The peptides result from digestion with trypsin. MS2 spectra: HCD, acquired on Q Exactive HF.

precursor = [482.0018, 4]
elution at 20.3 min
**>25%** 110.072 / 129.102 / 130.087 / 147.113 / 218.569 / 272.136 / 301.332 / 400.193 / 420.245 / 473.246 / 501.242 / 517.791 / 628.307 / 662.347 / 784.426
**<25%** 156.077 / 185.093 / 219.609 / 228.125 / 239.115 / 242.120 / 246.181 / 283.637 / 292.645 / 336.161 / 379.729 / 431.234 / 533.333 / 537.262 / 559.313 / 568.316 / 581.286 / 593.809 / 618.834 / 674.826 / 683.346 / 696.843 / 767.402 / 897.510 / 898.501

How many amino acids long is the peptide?
17 residues long.

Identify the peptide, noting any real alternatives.
RDQTTSTTHINHISSVK
Probability: 0.99

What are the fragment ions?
{"imm(H)": 110.072, "y1-H2O": 129.102, "y1-NH3": 130.087, "y1": 147.113, "internal TH": 239.115, "b4-H2O++": 242.120, "y2": 246.181, "b2": 272.136, "b5-H2O++": 292.645, "b6-H2O++": 336.161, "b3": 400.193, "y4": 420.245, "a4": 473.246, "b4": 501.242, "y9++": 517.791, "y5": 533.333, "y10-H2O++": 559.313, "y10++": 568.316, "y11++": 618.834, "b11++": 628.307, "y12++": 662.347, "b12++": 696.843, "y7-NH3": 767.402, "y7": 784.426, "y8": 897.510}

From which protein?
Protein FAM171B (Fam171b, Q14CH0), residues 400 to 416.